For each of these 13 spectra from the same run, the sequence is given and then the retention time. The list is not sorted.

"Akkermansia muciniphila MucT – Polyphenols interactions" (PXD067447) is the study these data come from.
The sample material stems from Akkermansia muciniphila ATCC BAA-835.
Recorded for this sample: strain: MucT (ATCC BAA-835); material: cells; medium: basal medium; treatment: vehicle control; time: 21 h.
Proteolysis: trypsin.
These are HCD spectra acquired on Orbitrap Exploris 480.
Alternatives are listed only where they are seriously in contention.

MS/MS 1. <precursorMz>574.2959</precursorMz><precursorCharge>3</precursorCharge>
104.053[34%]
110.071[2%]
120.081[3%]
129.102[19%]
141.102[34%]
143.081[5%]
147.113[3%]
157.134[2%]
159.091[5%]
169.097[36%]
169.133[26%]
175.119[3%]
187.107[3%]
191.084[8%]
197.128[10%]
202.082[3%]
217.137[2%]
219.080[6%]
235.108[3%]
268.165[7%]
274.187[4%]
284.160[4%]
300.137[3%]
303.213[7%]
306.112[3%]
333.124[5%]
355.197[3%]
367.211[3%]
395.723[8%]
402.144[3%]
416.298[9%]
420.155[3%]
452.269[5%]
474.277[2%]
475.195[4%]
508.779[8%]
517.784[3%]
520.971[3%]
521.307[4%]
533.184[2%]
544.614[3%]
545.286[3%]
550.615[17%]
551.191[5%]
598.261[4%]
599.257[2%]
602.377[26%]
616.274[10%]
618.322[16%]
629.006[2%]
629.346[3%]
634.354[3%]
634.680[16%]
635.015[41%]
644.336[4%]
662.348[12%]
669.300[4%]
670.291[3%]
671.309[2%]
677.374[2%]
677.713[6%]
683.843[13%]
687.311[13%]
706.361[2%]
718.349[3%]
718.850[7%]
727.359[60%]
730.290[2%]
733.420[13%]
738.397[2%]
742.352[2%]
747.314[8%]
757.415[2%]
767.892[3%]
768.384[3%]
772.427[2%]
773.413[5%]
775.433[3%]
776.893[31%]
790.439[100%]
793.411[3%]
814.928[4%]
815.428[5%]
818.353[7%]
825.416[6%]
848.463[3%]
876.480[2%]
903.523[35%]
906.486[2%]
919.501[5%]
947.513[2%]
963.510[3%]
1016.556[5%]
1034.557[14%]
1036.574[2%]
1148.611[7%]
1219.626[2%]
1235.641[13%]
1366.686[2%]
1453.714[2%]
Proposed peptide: APVSMSNMLGMWLRK (almost certain)
Labelled peaks:
104.05 imm M
129.10 y1-H2O
141.10 a2
147.11 y1
159.09 imm W
169.10 b2
169.13 int PV-CO
187.11 int VS
191.08 int SM-CO
197.13 int PV
202.08 int SN
219.08 int SM
268.17 b3
284.16 int PVS
303.21 y2
306.11 int SMS
333.12 int MSN
355.20 b4
367.21 y5^2
395.72 y6^2
416.30 y3
420.16 int SMSN
452.27 y7^2
517.78 y8^2
550.62 y14^3
602.38 y4
616.27 int PVSMSN
618.32 y10^2
669.30 b7-H2O
670.29 b7-NH3
683.84 y11^2
687.31 b7
718.35 y12-H2O^2
718.85 y12-NH3^2
727.36 y12^2
733.42 y5
767.89 y13-H2O^2
768.38 y13-NH3^2
773.41 y6-NH3
776.89 y13^2
790.44 y6
818.35 b8
825.42 y14^2
903.52 y7
1034.56 y8
1148.61 y9
1235.64 y10
1366.69 y11
1453.71 y12
RT: 43.3 min

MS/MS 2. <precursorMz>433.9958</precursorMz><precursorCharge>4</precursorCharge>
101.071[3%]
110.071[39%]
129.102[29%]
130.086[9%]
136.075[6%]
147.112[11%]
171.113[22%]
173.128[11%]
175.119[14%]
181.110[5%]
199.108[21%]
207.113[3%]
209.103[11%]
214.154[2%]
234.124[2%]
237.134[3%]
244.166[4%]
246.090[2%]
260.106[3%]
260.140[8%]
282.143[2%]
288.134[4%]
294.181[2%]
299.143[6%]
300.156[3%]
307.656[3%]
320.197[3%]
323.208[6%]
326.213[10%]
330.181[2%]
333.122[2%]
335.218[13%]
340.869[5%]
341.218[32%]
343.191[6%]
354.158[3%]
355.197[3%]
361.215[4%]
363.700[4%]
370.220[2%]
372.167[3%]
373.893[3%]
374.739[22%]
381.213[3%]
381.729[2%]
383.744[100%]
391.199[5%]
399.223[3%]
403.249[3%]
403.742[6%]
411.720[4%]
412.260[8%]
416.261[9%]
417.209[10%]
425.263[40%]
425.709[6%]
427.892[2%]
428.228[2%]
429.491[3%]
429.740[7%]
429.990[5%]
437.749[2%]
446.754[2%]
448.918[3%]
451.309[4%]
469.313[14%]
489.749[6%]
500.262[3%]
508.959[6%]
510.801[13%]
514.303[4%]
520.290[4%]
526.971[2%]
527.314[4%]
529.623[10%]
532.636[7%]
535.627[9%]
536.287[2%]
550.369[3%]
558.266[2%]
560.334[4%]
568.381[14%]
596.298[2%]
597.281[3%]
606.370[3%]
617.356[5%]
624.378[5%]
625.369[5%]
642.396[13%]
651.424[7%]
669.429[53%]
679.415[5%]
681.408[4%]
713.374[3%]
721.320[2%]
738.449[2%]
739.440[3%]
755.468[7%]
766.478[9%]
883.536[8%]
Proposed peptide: HAYKNVHQIPRLEK (almost certain)
Labelled peaks:
101.07 imm Q
110.07 imm H
129.10 y1-H2O
130.09 y1-NH3
136.08 imm Y
147.11 y1
181.11 a2
209.10 b2
299.14 b5-NH3^2
307.66 b5^2
340.87 y8^3
354.16 b3-H2O
372.17 b3
373.89 y9^3
417.21 b7-NH3^2
429.49 p-H2O^4
429.74 p-NH3^4
429.99 p-NH3^4 13C
448.92 b11^3
489.75 b8^2
500.26 b4
508.96 y12^3
510.80 y8^2
529.62 b13^3
532.64 y13^3
560.33 y9^2
596.30 b5-H2O
597.28 b5-NH3
617.36 y10^2
624.38 y5-H2O
625.37 y5-NH3
642.40 y5
681.41 y11^2
713.37 b6
738.45 y6-NH3
883.54 y7
RT: 10.7 min

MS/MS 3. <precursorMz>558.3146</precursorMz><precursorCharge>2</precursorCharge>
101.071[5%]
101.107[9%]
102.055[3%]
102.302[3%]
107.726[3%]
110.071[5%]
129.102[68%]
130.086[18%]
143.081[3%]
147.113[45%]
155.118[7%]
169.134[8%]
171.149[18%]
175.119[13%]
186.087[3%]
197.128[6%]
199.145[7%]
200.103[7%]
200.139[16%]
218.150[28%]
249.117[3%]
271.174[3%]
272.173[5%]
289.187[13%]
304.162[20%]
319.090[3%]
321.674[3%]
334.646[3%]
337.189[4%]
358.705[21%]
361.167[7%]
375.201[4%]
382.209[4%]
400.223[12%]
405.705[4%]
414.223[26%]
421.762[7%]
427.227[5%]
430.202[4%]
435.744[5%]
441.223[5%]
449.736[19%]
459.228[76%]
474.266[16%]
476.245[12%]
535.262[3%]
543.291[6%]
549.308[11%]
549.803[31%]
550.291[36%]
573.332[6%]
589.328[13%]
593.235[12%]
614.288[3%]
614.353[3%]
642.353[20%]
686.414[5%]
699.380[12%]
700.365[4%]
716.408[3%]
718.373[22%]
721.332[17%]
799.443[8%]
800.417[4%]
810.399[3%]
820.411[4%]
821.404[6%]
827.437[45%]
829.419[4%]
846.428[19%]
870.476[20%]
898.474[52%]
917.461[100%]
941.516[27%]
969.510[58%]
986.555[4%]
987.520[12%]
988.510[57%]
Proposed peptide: SGERLVGQAAK (almost certain)
Labelled peaks:
101.07 imm Q
101.11 imm K
102.06 imm E
129.10 y1-H2O
130.09 y1-NH3
147.11 y1
200.14 y2-H2O
218.15 y2
271.17 y3-H2O
289.19 y3
400.22 y4-NH3
405.71 b8-NH3^2
414.22 b8^2
421.76 y8^2
430.20 b4
441.22 b9-NH3^2
449.74 b9^2
474.27 y5
476.25 b10-H2O^2
543.29 b5
549.31 p-H2O^2
549.80 p-NH3^2
573.33 y6
642.35 b6
686.41 y7
699.38 b7
799.44 a8
810.40 b8-NH3
827.44 b8
870.48 a9
898.47 b9
941.52 a10
969.51 b10
RT: 8.7 min

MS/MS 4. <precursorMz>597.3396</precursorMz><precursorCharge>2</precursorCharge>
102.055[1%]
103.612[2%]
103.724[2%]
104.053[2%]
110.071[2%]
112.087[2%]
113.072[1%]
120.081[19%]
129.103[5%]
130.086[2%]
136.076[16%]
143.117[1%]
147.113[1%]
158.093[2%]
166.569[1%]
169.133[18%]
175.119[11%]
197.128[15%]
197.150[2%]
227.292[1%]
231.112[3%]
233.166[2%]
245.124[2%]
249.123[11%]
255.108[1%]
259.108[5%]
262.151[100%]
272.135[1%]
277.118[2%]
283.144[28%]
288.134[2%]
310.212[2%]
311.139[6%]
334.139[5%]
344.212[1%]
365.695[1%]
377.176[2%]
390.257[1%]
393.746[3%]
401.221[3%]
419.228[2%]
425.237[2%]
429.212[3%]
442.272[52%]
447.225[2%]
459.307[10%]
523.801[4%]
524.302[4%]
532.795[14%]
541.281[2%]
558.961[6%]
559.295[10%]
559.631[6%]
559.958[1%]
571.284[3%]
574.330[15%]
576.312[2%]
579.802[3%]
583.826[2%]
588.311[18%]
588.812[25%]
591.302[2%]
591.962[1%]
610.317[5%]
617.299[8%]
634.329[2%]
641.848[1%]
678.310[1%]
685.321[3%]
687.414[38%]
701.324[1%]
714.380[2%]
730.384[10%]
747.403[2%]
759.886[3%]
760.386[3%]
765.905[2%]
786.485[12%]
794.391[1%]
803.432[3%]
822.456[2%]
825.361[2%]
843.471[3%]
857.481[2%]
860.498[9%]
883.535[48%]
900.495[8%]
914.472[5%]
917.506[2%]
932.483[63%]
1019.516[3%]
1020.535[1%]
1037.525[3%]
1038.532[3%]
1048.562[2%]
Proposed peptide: FYPVIDGKVR (almost certain)
Labelled peaks:
112.09 imm R-NH3
120.08 imm F
136.08 imm Y
158.09 y1-NH3
175.12 y1
283.14 a2
310.21 int PVI
311.14 b2
344.21 y6^2
393.75 y7^2
425.24 int PVID
442.27 y8^2
459.31 y4
523.80 y9^2
524.30 y9^2 13C
574.33 y5
687.41 y6
786.49 y7
883.54 y8
Apparently also in the isolation window: EFGLLTRDSR/2 at m/z 597.32, with y2 262.15, b2 277.12, b3 334.14, y3 377.18, b4 447.23, y5 634.33, y7 860.50, b8 932.48, b9 1019.52
RT: 22.7 min

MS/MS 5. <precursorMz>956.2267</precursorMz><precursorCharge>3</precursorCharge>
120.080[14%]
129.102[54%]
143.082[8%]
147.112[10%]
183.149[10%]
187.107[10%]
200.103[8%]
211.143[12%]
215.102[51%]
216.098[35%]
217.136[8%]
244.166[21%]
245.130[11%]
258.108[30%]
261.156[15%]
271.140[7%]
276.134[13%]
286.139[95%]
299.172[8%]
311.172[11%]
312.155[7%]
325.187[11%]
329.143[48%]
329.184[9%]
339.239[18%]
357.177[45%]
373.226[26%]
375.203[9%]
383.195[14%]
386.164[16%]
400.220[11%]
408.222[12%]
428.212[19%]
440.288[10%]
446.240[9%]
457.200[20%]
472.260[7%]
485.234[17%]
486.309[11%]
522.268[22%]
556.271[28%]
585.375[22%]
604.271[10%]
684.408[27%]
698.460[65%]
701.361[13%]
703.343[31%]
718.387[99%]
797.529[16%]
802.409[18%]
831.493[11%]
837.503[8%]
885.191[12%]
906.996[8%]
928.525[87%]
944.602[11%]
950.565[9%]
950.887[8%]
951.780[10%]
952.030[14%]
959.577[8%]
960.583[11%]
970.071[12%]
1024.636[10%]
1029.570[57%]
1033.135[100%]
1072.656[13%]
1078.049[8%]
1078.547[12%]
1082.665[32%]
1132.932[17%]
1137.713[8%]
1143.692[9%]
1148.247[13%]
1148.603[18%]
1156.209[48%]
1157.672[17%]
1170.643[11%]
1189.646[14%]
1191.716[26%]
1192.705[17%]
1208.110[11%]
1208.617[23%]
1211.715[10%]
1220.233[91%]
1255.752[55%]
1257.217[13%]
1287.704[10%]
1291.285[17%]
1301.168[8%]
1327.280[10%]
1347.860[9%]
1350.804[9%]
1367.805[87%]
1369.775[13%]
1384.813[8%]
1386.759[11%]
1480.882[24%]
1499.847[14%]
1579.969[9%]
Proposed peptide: VDAAAGAFVPFKLVLPLKTPIPVNFNK (almost certain)
Labelled peaks:
120.08 imm F
129.10 y1-H2O
143.08 int AA
147.11 y1
183.15 int LP-CO
187.11 a2
200.10 int AAG
211.14 int LP
215.10 b2
245.13 int PF
258.11 int DAA
261.16 y2
271.14 int AAAG
276.13 int GAF
286.14 b3
311.17 y5^2
329.14 int DAAA
329.18 a4
339.24 int PLK
357.18 b4
373.23 int PFK
375.20 int GAFV
400.22 a5
408.22 y3
428.21 b5
440.29 int PLKT
485.23 b6
486.31 int PFKL
522.27 y4
556.27 b7
585.38 int PFKLV
684.41 y12^2
698.46 int PFKLVL
701.36 y6-NH3
703.34 b8
718.39 y6
802.41 b9
928.53 y8
950.57 p-NH3^3
970.07 b19^2
1024.64 y18-NH3^2
1029.57 y9
1033.14 y18^2
1082.67 y19^2
1156.21 y20^2
1157.67 y10
1191.72 y21^2
1211.72 y22-NH3^2
1220.23 y22^2
1255.75 y23^2
1287.70 b13
1291.29 y24^2
1350.80 y12-NH3
1367.81 y12
1369.78 b14-NH3
1386.76 b14
1480.88 y13
1499.85 b15
1579.97 y14
RT: 46.0 min

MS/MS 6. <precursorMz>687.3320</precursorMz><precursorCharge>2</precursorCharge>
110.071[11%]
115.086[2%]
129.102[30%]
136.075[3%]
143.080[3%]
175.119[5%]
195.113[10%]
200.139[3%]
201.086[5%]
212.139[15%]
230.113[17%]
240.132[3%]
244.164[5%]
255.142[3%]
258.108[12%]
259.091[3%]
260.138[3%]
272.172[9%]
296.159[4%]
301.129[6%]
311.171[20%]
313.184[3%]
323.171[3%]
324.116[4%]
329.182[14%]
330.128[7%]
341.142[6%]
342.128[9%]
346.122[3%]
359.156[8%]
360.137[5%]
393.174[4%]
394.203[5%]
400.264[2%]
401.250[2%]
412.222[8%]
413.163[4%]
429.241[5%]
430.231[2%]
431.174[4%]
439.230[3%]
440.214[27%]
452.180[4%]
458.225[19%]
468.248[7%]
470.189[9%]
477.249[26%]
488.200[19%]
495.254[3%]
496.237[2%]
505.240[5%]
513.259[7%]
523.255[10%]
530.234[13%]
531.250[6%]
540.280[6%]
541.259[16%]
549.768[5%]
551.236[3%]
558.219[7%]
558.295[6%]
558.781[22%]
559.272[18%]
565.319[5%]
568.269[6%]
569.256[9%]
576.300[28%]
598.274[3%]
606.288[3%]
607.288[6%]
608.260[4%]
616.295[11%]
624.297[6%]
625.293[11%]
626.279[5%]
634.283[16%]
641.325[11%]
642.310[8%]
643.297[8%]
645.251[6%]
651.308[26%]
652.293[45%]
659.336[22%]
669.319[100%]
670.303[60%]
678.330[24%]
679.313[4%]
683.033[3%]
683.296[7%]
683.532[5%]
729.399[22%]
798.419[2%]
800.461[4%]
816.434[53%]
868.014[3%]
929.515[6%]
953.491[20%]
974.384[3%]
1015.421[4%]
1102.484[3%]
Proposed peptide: AADYHSGSANKPR (almost certain)
Labelled peaks:
110.07 imm H
115.09 a2
136.08 imm Y
143.08 b2
175.12 y1
230.11 a3
255.14 y2-NH3
258.11 b3
272.17 y2
400.26 y3
468.25 y9-H2O^2
477.25 y9^2
549.77 y10-H2O^2
558.78 y10^2
607.29 y11-H2O^2
616.30 y11^2
643.30 y12-NH3^2
678.33 p-H2O^2
729.40 y7
798.42 y8-H2O
816.43 y8
953.49 y9
974.38 b10
1102.48 b11
RT: 7.0 min

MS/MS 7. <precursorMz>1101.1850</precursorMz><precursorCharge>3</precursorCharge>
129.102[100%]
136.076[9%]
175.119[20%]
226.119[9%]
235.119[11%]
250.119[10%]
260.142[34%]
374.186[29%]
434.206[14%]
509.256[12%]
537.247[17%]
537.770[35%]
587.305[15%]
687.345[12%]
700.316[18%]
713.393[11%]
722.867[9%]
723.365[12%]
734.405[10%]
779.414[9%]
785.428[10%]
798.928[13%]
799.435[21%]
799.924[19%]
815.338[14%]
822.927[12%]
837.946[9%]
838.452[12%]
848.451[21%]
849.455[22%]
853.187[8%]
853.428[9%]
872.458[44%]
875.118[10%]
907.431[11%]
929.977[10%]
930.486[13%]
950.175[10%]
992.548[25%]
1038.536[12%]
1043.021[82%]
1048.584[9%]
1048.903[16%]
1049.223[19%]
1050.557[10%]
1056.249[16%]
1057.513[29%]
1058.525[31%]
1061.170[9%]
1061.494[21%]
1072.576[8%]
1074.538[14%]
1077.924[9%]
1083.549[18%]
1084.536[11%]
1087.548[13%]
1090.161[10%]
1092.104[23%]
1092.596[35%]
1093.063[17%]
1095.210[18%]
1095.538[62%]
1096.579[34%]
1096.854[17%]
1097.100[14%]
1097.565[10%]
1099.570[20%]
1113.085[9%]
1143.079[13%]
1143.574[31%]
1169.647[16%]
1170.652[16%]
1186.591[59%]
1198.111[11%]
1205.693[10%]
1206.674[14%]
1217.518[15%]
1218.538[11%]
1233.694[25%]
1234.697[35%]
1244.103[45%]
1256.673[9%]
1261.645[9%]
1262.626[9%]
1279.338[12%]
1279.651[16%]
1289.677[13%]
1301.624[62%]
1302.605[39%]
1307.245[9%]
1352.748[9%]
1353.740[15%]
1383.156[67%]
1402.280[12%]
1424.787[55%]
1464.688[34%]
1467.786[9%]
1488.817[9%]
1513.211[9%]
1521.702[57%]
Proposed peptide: MKNYYDDSSLPEDVSLAAEVPEEYGAPRR (almost certain)
Labelled peaks:
136.08 imm Y
175.12 y1
226.12 int GAP
260.14 b2
374.19 b3
509.26 a4
537.25 b4
537.77 y9^2
587.31 y10^2
687.35 y12^2
700.32 b5
722.87 y13^2
723.37 y13^2 13C
779.41 y14^2
815.34 b6
822.93 y15^2
848.45 y7
849.46 y7 13C
872.46 y16^2
929.98 y17^2
930.49 y17^2 13C
1043.02 y19^2
1057.51 y9-NH3
1058.53 y9-NH3 13C
1074.54 y9
1099.57 y20^2
1143.08 y21^2
1143.57 y21^2 13C
1186.59 y22^2
1217.52 b10
1218.54 b22-H2O^2
1244.10 y23^2
1301.62 y24^2
1383.16 y25^2
1464.69 y26^2
1513.21 y27-NH3^2
1521.70 y27^2
RT: 34.7 min

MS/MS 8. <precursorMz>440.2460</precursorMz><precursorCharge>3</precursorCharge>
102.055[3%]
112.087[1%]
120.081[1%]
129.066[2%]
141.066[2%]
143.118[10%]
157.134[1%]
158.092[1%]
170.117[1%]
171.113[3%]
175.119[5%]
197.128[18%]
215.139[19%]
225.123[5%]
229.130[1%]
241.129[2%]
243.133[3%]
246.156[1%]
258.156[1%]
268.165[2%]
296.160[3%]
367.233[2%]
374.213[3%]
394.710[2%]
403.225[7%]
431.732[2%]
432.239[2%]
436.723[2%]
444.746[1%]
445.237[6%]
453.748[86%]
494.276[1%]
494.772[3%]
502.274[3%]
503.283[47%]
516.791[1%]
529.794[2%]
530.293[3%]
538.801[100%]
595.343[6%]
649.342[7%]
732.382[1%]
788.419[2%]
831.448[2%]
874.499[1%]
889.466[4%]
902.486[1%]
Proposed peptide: ELAVTRFQQAR (almost certain)
Labelled peaks:
102.06 a1
112.09 imm R-NH3
120.08 imm F
143.12 int AV-CO
158.09 y1-NH3
171.11 int AV
175.12 y1
215.14 a2
225.12 b2-H2O
229.13 y2-NH3
243.13 b2
246.16 y2
258.16 int TR
296.16 b3-H2O
374.21 y3
394.71 y6-NH3^2
403.23 y6^2
444.75 y7-H2O^2
445.24 y7-NH3^2
453.75 y7^2
494.28 y8-H2O^2
494.77 y8-NH3^2
502.27 y4
503.28 y8^2
529.79 y9-H2O^2
530.29 y9-NH3^2
538.80 y9^2
595.34 y10^2
649.34 y5
788.42 y6-NH3
889.47 y7-NH3
RT: 18.2 min

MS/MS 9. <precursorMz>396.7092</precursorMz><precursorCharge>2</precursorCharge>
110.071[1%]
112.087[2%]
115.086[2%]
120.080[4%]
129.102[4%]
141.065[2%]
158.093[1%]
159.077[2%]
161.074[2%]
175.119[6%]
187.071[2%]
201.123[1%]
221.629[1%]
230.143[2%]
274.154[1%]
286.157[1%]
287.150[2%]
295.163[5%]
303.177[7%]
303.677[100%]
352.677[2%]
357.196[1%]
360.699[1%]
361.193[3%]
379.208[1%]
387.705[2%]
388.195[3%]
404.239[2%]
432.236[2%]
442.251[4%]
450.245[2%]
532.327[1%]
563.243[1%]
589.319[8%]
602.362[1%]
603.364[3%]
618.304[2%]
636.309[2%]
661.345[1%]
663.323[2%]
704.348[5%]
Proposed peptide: ADFRGAR (highly likely)
Labelled peaks:
112.09 imm R-NH3
120.08 imm F
158.09 y1-NH3
159.08 a2
175.12 y1
187.07 b2
221.63 y4-NH3^2
230.14 y4^2
295.16 y5-NH3^2
303.18 y3
303.68 y5^2
352.68 y6-NH3^2
361.19 y6^2
387.71 p-H2O^2
388.20 p-NH3^2
432.24 int FRGA
442.25 y4-NH3
589.32 y5-NH3
618.30 b6
704.35 y6-NH3
RT: 8.1 min

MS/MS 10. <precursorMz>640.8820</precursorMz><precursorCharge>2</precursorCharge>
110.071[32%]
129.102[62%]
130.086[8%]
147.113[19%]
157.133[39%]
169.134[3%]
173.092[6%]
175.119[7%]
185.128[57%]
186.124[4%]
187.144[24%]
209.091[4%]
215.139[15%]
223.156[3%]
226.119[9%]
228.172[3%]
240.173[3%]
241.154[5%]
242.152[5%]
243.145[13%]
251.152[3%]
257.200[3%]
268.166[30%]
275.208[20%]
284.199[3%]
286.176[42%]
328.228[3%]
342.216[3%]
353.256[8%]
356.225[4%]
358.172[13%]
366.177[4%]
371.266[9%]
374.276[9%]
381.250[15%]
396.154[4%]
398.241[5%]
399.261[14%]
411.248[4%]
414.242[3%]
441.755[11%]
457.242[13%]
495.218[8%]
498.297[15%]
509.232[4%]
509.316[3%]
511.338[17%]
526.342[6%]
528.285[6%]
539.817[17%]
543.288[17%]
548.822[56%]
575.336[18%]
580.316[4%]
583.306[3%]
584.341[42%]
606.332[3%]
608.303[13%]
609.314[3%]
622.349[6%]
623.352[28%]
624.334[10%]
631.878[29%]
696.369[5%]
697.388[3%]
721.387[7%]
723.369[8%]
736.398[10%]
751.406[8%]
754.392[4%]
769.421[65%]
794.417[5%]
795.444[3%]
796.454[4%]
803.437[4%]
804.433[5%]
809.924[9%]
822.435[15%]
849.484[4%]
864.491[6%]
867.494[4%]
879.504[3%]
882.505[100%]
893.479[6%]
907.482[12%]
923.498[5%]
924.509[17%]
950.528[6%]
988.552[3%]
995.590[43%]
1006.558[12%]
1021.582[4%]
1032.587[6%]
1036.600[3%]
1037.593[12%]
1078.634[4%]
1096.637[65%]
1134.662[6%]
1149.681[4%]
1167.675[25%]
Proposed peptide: IATLLEEHVKK (almost certain)
Labelled peaks:
110.07 imm H
129.10 y1-H2O
130.09 y1-NH3
147.11 y1
157.13 a2
173.09 int AT
185.13 b2
187.14 int TL-CO
215.14 int TL
228.17 int VK
257.20 y2-H2O
268.17 b3-H2O
275.21 y2
286.18 b3
366.18 int EHV
371.27 a4
374.28 y3
381.25 b4-H2O
396.15 int EEH
399.26 b4
441.76 y7^2
495.22 int EEHV
498.30 y8^2
509.23 int LEEH
511.34 y4
539.82 y9-H2O^2
548.82 y9^2
575.34 y10-H2O^2
584.34 y10^2
623.35 y5-NH3
631.88 p-H2O^2
751.41 y6-H2O
769.42 y6
864.49 y7-H2O
882.51 y7
907.48 b8
988.55 b9-H2O
995.59 y8
1006.56 b9
1078.63 y9-H2O
1096.64 y9
1134.66 b10
1167.68 y10
RT: 15.3 min

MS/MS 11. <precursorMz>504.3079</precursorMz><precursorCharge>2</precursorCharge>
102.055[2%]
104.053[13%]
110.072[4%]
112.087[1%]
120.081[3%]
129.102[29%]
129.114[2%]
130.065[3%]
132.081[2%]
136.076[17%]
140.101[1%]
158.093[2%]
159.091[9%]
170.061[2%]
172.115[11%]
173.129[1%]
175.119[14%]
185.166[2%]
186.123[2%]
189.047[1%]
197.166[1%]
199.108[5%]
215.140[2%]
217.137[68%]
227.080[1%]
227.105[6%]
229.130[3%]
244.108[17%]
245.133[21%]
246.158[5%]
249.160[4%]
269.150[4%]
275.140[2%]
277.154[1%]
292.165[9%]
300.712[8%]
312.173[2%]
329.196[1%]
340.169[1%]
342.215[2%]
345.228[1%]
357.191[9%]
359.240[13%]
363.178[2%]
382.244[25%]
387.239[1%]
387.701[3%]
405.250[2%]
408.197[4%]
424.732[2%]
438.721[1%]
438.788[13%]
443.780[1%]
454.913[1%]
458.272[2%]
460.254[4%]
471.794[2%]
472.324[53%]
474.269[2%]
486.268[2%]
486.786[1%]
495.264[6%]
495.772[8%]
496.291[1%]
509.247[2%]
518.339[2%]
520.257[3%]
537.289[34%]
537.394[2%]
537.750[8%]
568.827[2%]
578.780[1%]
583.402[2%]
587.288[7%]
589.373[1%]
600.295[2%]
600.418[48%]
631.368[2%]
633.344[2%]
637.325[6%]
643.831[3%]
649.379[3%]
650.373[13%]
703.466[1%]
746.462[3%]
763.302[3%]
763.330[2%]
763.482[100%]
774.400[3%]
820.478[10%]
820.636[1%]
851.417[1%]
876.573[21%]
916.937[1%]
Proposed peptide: MLYKLLAR (almost certain)
Labelled peaks:
104.05 imm M
112.09 imm R-NH3
129.11 imm R
136.08 imm Y
158.09 y1-NH3
175.12 y1
217.14 a2
229.13 y2-NH3
245.13 b2
246.16 y2
249.16 int LY-CO
277.15 int LY
292.17 int YK
300.71 y5^2
342.22 y3-NH3
359.24 y3
382.24 y6^2
405.25 int LYK
408.20 b3
438.79 y7^2
472.32 y4
600.42 y5
631.37 b5-H2O
649.38 b5
746.46 y6-NH3
763.48 y6
876.57 y7
Apparently also in the isolation window: WGILPAGHR/2 at m/z 503.78, with b2 244.11, b3 357.19, y5 537.29, y6 650.37, y8 820.48
RT: 24.0 min

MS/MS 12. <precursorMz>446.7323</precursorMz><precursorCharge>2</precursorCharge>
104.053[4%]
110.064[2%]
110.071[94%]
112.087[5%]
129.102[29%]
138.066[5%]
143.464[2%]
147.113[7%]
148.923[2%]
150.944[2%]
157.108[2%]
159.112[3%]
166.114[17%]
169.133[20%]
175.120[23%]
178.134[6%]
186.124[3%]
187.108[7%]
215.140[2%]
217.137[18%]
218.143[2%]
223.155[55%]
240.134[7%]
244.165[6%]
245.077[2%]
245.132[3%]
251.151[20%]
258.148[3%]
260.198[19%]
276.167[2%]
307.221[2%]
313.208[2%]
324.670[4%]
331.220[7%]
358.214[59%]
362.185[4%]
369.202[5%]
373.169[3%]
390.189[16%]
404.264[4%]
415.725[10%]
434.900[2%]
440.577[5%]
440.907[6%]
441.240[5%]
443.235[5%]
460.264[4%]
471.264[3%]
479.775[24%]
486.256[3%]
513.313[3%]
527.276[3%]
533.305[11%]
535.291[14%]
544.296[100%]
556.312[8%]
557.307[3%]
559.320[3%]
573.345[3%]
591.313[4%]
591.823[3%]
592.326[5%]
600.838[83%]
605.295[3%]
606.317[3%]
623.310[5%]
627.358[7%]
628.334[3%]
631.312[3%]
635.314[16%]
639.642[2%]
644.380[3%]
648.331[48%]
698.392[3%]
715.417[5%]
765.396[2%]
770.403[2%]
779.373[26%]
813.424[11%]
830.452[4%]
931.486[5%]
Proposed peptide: LMDEKTR (almost certain)
Labelled peaks:
104.05 imm M
112.09 imm R-NH3
157.11 y1-H2O
175.12 y1
217.14 a2
245.13 b2
258.15 y4-H2O^2
276.17 y2
324.67 y5^2
390.19 y6^2
404.26 y3
533.31 y4
631.31 y5-NH3
648.33 y5
779.37 y6
Apparently also in the isolation window: HIEKDAALERR/3 at m/z 446.58, with b2 251.15, y2 331.22, y3 460.26, y4 573.35, y5 644.38, y6 715.42, y7 830.45
RT: 7.8 min

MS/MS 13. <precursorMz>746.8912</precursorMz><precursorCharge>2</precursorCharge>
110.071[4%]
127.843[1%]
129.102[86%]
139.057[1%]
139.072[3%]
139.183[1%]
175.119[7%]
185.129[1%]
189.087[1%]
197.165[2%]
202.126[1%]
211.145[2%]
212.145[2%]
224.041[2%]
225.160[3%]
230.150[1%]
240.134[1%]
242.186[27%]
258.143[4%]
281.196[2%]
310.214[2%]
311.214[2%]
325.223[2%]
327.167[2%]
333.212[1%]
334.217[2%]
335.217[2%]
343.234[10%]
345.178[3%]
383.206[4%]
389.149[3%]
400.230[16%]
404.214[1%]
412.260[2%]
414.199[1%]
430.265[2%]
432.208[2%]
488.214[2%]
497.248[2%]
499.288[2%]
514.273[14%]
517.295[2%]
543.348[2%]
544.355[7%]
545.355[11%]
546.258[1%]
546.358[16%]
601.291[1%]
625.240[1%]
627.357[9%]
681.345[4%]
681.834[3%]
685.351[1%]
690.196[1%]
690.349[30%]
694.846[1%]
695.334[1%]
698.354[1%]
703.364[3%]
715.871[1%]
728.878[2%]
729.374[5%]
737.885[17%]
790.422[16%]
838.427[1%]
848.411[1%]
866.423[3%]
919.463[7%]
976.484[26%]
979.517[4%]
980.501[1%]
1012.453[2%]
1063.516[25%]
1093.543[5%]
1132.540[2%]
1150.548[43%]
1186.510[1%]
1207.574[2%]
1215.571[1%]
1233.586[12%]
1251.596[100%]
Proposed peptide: LKTSSGEYINPQR (almost certain)
Labelled peaks:
175.12 y1
189.09 int TS
225.16 b2-NH3
230.15 int KT
242.19 b2
325.22 b3-H2O
343.23 b3
383.21 y3-NH3
400.23 y3
404.21 int KTSS
412.26 b4-H2O
430.27 b4
497.25 y4-NH3
499.29 b5-H2O
514.27 y4
517.30 b5
627.36 y5
681.35 y12-H2O^2
681.83 y12-NH3^2
685.35 b7-H2O
690.35 y12^2
703.36 b7
737.89 p-H2O^2
790.42 y6
838.43 a8
848.41 b8-H2O
866.42 b8
919.46 y7
976.48 y8
979.52 b9
1063.52 y9
1093.54 b10
1132.54 y10-H2O
1150.55 y10
1233.59 y11-H2O
1251.60 y11
RT: 12.3 min